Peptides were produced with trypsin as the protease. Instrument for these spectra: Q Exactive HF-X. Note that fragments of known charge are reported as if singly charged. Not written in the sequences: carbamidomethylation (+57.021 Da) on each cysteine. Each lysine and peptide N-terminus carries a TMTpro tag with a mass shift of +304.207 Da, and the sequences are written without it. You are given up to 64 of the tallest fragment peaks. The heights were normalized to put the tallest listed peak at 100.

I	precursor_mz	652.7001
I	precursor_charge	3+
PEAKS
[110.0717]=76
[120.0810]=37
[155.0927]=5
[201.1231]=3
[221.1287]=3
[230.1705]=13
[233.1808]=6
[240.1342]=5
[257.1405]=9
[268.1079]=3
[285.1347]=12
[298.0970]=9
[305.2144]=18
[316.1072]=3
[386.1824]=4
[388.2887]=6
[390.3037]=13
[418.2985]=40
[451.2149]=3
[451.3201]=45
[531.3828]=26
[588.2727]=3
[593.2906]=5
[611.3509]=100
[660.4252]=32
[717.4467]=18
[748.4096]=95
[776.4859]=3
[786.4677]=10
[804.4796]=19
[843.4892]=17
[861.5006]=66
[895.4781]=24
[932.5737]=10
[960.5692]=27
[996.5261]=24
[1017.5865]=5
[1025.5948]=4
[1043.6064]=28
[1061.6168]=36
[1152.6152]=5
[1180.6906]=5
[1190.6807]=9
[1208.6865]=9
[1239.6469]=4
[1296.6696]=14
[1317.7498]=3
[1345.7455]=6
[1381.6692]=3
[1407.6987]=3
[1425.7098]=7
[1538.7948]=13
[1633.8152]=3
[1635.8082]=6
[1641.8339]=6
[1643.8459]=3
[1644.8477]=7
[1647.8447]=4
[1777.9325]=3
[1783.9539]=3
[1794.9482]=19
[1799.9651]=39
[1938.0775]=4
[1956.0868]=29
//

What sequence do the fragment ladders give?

The precursor is at m/z 652.7001, its charge is 3+, and its neutral mass is 1955.078 Da.

y ladder, read from the C-terminal end, beginning with water plus a proton (19.018):
y1 451.3201: +432.3023 = K(+304.21)
y2 611.3509: +160.0308 = C(+57.02)
y3 748.4096: +137.0587 = H
y4 895.4781: +147.0685 = F
y5 996.5261: +101.0480 = T
y 1152.6152: +156.0891 = a gap (could be R, or G + V, in either order)
y 1239.6469: +87.0317 = S
y 1296.6696: +57.0227 = G
y 1425.7098: +129.0402 = E
y 1538.7948: +113.0850 = L/I
Gap from the last y ion to MH+: 417.29 = L/I with the terminal +304.21

b ladder (N-terminus first), start = proton (1.007):
b1 418.2985: +417.2912 = L/I with the terminal +304.21
b2 531.3828: +113.0843 = L/I
b3 660.4252: +129.0424 = E
b4 717.4467: +57.0215 = G
b5 804.4796: +87.0329 = S
b6 861.5006: +57.0210 = G
b7 960.5692: +99.0686 = V
b8 1061.6168: +101.0476 = T
b9 1208.6865: +147.0697 = F
b10 1345.7455: +137.0590 = H
From the final b ion to the full peptide (MH+, water subtracted): 592.33 = a gap (could be C(+57.02) + K(+304.21), in either order)

Record: peptide ILEGSGVTFHCK, matched; mass 1955.080 Da, calculated. Caveat: nothing in these steps tells L from I.

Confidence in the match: very strong
Ion assignments: Imm-H 110.0717; Imm-F 120.0810; int. VT 201.1231; int. FH-CO 257.1405; int. FH 285.1347; int. HC 298.0970; whole tag 305.2144; int. TFH 386.1824; a1 390.3037; b1 418.2985; y1 451.3201; b2 531.3828; y2 611.3509; b3 660.4252; b4 717.4467; y3 748.4096; a5 776.4859; b5-H2O 786.4677; b5 804.4796; b6-H2O 843.4892; b6 861.5006; y4 895.4781; a7 932.5737; b7 960.5692; y5 996.5261; b8-H2O 1043.6064; b8 1061.6168; y7 1152.6152; a9 1180.6906; b9-H2O 1190.6807; b9 1208.6865; y8 1239.6469; y9 1296.6696; a10 1317.7498; b10 1345.7455; y10-H2O 1407.6987; y10 1425.7098; y11 1538.7948; precursor 1956.0868